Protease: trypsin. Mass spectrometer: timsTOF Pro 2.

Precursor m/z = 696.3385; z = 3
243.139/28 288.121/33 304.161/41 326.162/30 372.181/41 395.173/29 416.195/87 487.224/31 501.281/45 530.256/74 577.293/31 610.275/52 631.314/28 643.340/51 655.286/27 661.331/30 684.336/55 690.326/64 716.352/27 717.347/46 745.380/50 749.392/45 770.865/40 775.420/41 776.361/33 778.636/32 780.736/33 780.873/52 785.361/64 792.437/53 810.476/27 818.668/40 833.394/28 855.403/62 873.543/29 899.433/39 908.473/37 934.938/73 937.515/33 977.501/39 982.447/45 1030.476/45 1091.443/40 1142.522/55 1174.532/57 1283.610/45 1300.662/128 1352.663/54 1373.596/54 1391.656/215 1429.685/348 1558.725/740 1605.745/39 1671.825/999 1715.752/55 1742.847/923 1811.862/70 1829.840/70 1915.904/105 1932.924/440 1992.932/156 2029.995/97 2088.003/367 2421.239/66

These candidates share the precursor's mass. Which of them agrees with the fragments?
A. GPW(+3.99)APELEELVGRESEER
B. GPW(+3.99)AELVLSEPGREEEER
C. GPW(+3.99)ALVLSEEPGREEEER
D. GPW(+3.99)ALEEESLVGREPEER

D - GPW(+3.99)ALEEESLVGREPEER.

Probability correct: 85%
Annotated peaks:
304.161  y2 +ER
530.256  y4 +PE
1300.662  y11
1429.685  y12 +E
1558.725  y13 +E
1671.825  y14 +L
1742.847  y15 +A
1932.924  y16 +W(+3.99)
2029.995  y17 +P
416.195  b4
855.403  y7-NH3
577.293  y10-H2O^2+
1283.610  y11-NH3
1915.904  y16-NH3
770.865  b14-NH3^2+
690.326  parent-H2O^3+